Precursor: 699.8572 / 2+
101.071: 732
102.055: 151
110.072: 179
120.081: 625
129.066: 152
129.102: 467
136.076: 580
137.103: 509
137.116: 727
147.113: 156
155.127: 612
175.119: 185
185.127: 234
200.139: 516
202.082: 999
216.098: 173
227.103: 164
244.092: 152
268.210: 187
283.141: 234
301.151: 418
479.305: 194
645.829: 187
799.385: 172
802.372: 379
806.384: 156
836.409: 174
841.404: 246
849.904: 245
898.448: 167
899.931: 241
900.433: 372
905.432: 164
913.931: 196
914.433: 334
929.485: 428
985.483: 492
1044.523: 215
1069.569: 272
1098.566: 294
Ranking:
* SNVLSVEEGEGLR(+10.01) (99%)
Elemental formula: C51[13C]6H97N13[15N]4O23
Mass error: -2.0 ppm
Explained intensity: 25%
Backbone bonds with an ion: 6 of 12
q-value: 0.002
Taxon: Homo sapiens
Residues the ladder does not order: S1-N2, E7-L12
Fragment annotation: 202.082 = b2; 985.483 = y9; 301.151 = b3; 1098.566 = y10; 185.127 = y1; 283.141 = b3-H2O; 799.385 = y7; 898.448 = y8; 244.092 = internal GEG; 102.055 = imm(E)

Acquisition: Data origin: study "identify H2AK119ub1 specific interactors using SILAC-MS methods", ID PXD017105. The sample was obtained from Homo sapiens. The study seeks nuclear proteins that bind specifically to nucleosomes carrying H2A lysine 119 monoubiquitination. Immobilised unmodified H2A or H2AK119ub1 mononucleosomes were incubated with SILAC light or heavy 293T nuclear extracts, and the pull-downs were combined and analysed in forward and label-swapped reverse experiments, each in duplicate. Sample conditions: strain: HEK293T; material: nuclear extract pull-down; extract: mononucleosome pull-down, in-gel digest; bait: H2AK119ub1 mononucleosome and unmodified H2A mononucleosome mixed. The enzyme used for digestion was trypsin. These are HCD spectra acquired on Q Exactive.